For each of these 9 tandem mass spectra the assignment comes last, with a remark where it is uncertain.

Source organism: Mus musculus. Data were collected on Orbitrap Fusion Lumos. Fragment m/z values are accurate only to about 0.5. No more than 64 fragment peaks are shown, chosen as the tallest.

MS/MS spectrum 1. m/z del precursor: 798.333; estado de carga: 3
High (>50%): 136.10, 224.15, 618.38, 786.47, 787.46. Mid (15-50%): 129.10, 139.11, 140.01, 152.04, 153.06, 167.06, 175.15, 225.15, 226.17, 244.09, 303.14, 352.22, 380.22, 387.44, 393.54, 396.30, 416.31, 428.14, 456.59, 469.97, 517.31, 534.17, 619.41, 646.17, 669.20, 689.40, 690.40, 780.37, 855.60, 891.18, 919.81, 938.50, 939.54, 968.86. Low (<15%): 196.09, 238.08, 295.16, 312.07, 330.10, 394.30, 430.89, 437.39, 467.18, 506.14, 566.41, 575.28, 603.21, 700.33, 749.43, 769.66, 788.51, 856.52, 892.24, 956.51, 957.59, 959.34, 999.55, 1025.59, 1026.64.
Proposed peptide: unknown

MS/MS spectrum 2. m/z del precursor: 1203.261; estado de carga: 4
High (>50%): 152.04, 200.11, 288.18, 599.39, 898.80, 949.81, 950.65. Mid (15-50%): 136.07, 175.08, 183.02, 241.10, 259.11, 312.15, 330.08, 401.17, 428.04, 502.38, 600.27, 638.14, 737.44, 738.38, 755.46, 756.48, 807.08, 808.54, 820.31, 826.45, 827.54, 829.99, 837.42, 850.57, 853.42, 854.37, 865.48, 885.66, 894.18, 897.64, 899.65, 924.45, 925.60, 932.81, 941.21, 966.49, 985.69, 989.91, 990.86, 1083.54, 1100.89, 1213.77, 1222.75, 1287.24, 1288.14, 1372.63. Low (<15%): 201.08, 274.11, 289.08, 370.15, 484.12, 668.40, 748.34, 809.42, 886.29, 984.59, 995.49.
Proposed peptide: not identified

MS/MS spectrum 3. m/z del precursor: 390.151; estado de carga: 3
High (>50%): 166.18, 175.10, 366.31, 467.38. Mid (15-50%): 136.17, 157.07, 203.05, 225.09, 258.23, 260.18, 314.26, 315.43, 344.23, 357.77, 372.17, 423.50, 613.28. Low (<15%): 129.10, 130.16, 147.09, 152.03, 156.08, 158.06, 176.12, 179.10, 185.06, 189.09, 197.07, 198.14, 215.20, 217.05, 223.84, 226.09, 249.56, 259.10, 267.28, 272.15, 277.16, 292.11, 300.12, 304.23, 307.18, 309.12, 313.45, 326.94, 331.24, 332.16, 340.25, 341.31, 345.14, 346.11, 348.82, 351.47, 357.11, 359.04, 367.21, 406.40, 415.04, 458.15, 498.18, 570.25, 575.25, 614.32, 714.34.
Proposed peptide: HSDTDS(+79.97)DRR
Match confidence: 0.98
Peak labels: y2++ 166.18; y6-H3PO4++ 366.31; y1 175.10; y8-H3PO4++ 467.38; y4-H3PO4++ 258.23; prec-H3PO4+++ 357.77; y4 613.28; b2 225.09; y1-H2O 157.07; y3++ 223.84; b3 340.25; y2 331.24; a2 197.07; y4++ 307.18; y4 M+1 614.32

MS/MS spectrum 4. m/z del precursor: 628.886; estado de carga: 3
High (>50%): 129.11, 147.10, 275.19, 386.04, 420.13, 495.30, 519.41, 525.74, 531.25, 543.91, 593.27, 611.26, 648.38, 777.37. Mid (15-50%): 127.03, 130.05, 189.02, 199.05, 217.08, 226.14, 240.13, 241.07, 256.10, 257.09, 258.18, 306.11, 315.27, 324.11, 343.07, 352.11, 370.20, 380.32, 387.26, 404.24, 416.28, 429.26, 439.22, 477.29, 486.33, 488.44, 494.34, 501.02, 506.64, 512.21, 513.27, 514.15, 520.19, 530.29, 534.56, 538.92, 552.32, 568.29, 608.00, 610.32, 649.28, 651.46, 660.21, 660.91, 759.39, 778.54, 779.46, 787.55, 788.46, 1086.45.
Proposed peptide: GGGS(+79.97)ESEQS(+79.97)EEEDEKK
Match confidence: 0.90
Alternatives: GGGS(+79.97)ES(+79.97)EQSEEEDEKK 0.05
Peak labels, taking the likeliest candidate: y1-H2O 129.11; y4 519.41; y1 147.10; y5 648.38; y6 777.37; y2 275.19; y3 404.24; y6 M+1 778.54; b11-H2O++ or y15+++ 610.32; b5-H3PO4 370.20; y11-H3PO4++ 660.21; y5 M+1 649.28; y2-NH3 258.18

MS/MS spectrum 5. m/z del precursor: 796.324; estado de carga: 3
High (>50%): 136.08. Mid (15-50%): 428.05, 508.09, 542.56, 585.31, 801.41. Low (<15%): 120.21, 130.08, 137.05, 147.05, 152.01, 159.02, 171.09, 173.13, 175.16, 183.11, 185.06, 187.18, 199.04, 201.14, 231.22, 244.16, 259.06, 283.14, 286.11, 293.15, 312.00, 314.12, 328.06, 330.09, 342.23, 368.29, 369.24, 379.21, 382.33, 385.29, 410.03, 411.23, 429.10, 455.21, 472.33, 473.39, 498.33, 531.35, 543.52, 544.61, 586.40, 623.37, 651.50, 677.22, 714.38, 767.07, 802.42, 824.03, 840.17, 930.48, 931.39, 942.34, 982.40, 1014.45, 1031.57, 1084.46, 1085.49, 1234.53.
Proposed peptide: S(+79.97)TEES(+79.97)LSEDAFTESELSPIR
Match confidence: 0.30
Alternatives: ST(+79.97)EES(+79.97)LSEDAFTESELSPIR 0.20; S(+79.97)TEESLS(+79.97)EDAFTESELSPIR 0.15; ST(+79.97)EESLS(+79.97)EDAFTESELSPIR 0.15
Peak labels, taking the likeliest candidate: y5 585.31; y7 801.41; y9 1031.57; y3 385.29; y4 472.33; y6 714.38; y8 930.48; y1 175.16; y5 M+1 586.40; imm F 120.21; y7 M+1 802.42; y5++ 293.15; y8 M+1 931.39; y3-NH3 368.29; b2-H3PO4 171.09

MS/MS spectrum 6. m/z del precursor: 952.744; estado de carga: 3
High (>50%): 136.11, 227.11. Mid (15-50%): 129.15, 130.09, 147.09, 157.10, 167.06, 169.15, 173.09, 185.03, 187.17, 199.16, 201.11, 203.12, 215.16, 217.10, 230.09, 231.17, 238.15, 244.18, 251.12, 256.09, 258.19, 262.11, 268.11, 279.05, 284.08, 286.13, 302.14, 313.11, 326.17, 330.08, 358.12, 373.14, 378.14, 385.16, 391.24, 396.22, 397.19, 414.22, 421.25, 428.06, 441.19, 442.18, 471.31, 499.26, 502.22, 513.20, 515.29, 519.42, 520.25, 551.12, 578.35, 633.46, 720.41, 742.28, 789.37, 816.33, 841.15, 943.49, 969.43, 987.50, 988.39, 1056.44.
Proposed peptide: TEATQGLDYVPSAGTIS(+79.97)PTS(+79.97)SLEEDK
Match confidence: 0.55
Alternatives: TEATQGLDYVPSAGTIS(+79.97)PT(+79.97)SSLEEDK 0.15; TEATQGLDYVPSAGTIS(+79.97)PTSS(+79.97)LEEDK 0.05
Peak labels, taking the likeliest candidate: imm Y 136.11; b2 231.17; a2 203.12; y4 520.25; y7-H3PO4 789.37; y3 391.24; y2 262.11; b3 302.14; y1-H2O 129.15; y3-H2O 373.14; y8 988.39; b4-H2O 385.16; y1 147.09; y9-H3PO4 987.50; y2-H2O 244.18; y4-H2O 502.22; y6 720.41; b5-H2O 513.20; y16-H3PO4++ or y15++ 841.15; b8 816.33; y5 633.46

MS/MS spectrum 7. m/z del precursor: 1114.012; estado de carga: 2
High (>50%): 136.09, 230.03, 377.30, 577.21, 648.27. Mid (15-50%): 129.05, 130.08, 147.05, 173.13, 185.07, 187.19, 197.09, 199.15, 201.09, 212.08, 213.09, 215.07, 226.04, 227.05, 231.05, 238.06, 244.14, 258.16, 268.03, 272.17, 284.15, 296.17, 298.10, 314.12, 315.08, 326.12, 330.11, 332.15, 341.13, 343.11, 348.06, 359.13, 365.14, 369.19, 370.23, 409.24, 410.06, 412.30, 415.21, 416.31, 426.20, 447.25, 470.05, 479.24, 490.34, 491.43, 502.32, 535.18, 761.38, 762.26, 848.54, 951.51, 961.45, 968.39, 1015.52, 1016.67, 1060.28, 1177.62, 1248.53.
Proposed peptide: GSPTGSS(+79.97)PNNASELSLASLTEK
Match confidence: 0.80
Alternatives: GSPTGS(+79.97)SPNNASELSLASLTEK 0.15
Peak labels, taking the likeliest candidate: y3 377.30; y6 648.27; y5 577.21; y1-H2O 129.05; y8 848.54; y7 761.38; y11 1177.62; y4 490.34; y9 961.45; y2-H2O 258.16; y1 147.05; b4 343.11; y12 1248.53

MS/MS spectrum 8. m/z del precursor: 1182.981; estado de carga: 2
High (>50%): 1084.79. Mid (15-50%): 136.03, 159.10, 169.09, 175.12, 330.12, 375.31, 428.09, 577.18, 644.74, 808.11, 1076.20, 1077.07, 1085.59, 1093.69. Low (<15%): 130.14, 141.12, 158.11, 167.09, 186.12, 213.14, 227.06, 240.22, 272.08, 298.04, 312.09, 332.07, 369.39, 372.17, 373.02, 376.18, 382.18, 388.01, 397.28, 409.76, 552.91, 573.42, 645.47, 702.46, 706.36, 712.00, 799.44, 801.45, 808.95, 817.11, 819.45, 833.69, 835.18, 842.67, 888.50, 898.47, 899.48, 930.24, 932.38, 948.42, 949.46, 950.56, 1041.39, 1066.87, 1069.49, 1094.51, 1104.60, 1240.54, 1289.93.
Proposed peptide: not identified

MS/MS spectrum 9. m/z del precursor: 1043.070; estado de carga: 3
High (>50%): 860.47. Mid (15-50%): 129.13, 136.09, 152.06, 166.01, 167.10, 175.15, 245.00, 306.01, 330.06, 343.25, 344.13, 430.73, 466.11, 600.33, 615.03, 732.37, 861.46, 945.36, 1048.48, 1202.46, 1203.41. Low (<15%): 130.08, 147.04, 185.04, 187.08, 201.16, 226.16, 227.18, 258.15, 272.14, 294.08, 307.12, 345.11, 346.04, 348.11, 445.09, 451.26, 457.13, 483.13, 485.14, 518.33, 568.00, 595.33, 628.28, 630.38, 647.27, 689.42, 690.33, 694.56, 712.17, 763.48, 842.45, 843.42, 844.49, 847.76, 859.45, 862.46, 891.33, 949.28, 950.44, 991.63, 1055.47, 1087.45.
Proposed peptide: DEVFHTDQDDPS(+79.97)S(+79.97)SDDEGMPYTRPVK
Match confidence: 0.35
Alternatives: DEVFHTDQDDPS(+79.97)SS(+79.97)DDEGMPYTRPVK 0.35; DEVFHTDQDDPSS(+79.97)S(+79.97)DDEGMPYTRPVK 0.30
Peak labels, taking the likeliest candidate: y7 860.47; imm Y 136.09; y7 M+1 861.46; b2 245.00; y5 600.33; b10 1202.46; y9 1048.48; b3 344.13; y3 343.25; b10 M+1 1203.41; y7++ 430.73; y1 147.04; b5 628.28; y8 or b17-H3PO4++ 991.63; y6 763.48; y7-NH3 843.42; b9 1087.45; y7-H2O 842.45